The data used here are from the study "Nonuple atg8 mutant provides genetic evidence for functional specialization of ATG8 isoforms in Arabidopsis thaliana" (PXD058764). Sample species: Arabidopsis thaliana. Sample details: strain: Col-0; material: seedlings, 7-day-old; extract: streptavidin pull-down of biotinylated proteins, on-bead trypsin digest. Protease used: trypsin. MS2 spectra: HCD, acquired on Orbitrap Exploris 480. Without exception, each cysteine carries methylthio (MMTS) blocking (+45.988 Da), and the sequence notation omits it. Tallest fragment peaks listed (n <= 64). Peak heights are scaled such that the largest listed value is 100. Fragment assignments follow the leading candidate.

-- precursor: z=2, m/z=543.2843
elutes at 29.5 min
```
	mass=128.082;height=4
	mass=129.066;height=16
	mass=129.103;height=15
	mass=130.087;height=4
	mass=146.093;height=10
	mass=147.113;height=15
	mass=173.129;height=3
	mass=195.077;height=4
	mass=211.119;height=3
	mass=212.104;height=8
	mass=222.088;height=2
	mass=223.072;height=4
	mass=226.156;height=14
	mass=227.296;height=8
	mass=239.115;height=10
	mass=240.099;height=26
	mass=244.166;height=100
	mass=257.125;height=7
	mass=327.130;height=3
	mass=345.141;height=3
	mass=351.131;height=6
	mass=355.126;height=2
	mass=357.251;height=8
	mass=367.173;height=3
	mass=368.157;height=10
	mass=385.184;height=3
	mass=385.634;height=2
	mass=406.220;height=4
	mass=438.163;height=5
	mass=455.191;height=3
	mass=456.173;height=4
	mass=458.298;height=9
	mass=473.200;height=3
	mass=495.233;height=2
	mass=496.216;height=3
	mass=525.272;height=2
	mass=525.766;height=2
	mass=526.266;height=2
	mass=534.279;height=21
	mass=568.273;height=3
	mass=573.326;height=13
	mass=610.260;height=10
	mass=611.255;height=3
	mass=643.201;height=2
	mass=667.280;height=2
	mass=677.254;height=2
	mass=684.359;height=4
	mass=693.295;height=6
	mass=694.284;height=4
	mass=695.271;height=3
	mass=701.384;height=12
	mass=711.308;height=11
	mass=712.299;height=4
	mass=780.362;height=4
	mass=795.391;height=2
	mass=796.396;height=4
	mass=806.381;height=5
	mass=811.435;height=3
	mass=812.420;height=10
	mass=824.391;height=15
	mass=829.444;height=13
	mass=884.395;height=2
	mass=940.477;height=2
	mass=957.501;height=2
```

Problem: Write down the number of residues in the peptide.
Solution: The peptide has 9 residues.

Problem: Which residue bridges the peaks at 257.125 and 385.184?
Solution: Observed difference: 128.059. Matching residue: glutamine (Q). Residue mass: 128.059.

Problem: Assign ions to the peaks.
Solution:
129.103: y1-H2O+
130.087: y1-NH3+
147.113: y1+
226.156: y2-H2O+
239.115: b2-H2O+
240.099: b2-NH3+
244.166: y2+
257.125: b2+
327.130: internal QDT-H2O
345.141: internal QDT
357.251: y3+
367.173: b3-H2O+
368.157: b3-NH3+
385.184: b3+
406.220: y7-H2O++
458.298: y4+
473.200: internal QQDT
495.233: b4-H2O+
496.216: b4-NH3+
534.279: p-H2O++
573.326: y5+
610.260: b5-H2O+
684.359: y6-NH3+
701.384: y6+
711.308: b6-H2O+
811.435: y7-H2O+
812.420: y7-NH3+
824.391: b7-H2O+
829.444: y7+
940.477: y8-NH3+
957.501: y8+

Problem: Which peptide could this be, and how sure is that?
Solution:
- QQQQDTLPK | 99%

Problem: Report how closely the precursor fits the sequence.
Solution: Referenced to the computed m/z of 543.2829, the error is +2.5 ppm.

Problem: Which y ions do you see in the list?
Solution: y1, y2, y3, y4, y5, y6, y7 and y8.